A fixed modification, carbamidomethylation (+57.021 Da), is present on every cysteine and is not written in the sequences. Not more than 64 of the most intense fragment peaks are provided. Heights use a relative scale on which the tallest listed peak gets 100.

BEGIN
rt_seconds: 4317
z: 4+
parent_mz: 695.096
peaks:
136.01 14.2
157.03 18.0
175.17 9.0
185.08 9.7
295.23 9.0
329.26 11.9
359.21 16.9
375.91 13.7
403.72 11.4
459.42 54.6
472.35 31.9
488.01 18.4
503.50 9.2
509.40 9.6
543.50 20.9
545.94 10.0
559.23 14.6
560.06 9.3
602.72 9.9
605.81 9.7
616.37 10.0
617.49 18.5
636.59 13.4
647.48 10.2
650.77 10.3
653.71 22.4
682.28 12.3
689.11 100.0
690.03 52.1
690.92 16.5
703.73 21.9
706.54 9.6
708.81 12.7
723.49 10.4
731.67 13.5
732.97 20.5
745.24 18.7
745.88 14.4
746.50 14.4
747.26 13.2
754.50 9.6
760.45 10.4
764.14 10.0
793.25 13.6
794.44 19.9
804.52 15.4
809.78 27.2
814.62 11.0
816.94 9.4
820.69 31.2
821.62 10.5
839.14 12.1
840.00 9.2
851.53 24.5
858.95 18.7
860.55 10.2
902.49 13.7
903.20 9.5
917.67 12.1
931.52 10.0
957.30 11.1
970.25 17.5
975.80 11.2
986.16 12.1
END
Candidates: {"DGKAEEADRDFAAIQADGPGGYALLAR": 0.99}
Modified residues: none
Chemical formula: C119H185N35O42
Calculated mass: 2776.3416 Da
Intensity explained: 36%
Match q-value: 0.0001
Observed mass: 2776.355 Da
Fragment matches:
175.17 → y1
359.21 → y3
472.35 → y4
543.50 → y5
706.54 → y6
820.69 → y8
917.67 → y9
459.42 → y9++
488.01 → y10++
689.11 → b13++
809.78 → b15++
902.49 → b17++
746.50 → y7-NH3
136.01 → immonium Y
821.62 → y8 M+1

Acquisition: In terms of species, the sample is from Methylorubrum extorquens PA1. Sample conditions: strain: PA1; material: bacterial cells. Proteolytic enzyme: trypsin. The mass spectrometer used was Orbitrap Fusion, with HCD as the fragmentation method. Fragment tolerance: 0.5 m/z.